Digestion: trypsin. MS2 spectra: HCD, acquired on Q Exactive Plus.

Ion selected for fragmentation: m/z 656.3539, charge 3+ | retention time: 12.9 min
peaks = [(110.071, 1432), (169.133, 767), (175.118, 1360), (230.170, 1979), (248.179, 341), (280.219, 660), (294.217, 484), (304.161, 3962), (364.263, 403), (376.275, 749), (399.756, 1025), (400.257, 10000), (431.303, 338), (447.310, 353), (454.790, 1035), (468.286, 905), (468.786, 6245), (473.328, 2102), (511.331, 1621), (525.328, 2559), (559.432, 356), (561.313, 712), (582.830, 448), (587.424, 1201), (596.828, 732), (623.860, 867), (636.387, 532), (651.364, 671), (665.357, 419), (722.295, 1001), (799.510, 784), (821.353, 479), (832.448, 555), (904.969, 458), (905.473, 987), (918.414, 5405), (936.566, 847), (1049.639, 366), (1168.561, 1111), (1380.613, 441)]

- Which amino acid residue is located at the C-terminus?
  R, that is, arginine.

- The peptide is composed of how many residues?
  It has 13 residues.

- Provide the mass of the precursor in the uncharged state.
  Computed: 1966.040 Da. Method: (m/z − 1.00728) × 3.

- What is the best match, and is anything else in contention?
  {"(+229.16)-K(+229.16)PDHIPVSSEDER": 0.90}

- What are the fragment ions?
  b3^2+ 400.257, b4^2+ 468.786, y8 918.414, y2 304.161, b5^2+ 525.328, whole tag 230.170, immonium H 110.071, y1 175.118, b1 587.424, y10 1168.561, y6 722.295, b4 936.566, b3 799.510, b11^2+ 832.448, b1^2+ 294.217, y7 821.353, b5 1049.639, a1 559.432

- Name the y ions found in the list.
  y1, y2, y6, y7, y8 and y10.